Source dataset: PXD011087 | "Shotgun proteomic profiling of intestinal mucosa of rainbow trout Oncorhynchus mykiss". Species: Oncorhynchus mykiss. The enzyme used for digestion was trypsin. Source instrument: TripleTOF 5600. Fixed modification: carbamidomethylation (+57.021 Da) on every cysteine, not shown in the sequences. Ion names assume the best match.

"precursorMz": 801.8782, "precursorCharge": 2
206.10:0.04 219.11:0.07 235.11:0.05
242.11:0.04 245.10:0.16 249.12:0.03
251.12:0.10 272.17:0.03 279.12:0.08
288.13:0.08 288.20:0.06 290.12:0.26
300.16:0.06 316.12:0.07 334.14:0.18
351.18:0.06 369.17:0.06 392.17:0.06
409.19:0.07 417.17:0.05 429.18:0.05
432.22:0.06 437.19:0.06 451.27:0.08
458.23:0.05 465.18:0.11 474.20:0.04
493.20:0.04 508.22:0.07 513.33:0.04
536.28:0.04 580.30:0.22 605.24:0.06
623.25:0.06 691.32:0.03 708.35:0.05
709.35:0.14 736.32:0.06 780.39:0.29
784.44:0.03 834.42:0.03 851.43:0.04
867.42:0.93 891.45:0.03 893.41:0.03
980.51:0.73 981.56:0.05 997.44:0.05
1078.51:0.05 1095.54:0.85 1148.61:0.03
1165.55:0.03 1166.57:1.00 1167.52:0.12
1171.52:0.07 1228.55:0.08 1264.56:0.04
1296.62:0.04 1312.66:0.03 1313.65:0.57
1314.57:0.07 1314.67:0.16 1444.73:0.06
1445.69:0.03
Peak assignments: {"y10+": 1166.57, "y7+": 867.42, "y9+": 1095.54, "y8+": 980.51, "y11+": 1313.65, "y6+": 780.39, "b3+": 290.12, "y4+": 580.30, "internal FAD": 334.14, "y5+": 709.35, "internal MFAD": 465.18, "y3+": 451.27, "b5+": 508.22, "y2+": 288.20, "b6-H2O+": 605.24, "b6+": 623.25, "b4+": 437.19, "b7+": 736.32, "y9-NH3+": 1078.51, "y11-NH3+": 1296.62}
Top hit: SAMFADLSAEEYLR
How sure: 0.99
PTMs: none; Calculated mass: 1601.7396 Da; Bond coverage: 10 of 13; Protein match: Amine oxidase (GSONMT00014863001, A0A060XYR3); Observed mass: 1601.742 Da; Residues the ladder does not order: S1-M3, L13-R14